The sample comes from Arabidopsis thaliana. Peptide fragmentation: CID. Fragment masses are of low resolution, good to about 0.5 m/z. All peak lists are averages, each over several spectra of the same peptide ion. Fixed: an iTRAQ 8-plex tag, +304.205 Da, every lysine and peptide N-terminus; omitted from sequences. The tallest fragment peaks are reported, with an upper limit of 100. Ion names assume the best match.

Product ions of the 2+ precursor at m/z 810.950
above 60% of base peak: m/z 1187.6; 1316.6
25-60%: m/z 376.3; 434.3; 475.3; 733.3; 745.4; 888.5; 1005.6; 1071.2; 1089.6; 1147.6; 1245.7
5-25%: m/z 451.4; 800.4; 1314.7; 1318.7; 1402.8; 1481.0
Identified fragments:
* 888.5 = y8
* 1187.6 = y11 +VAE
* 434.3 = b1 +E
* 733.3 = b4 +VAE
Proposed peptides: {"EVAEGVDLMVVR": "low, 60%"}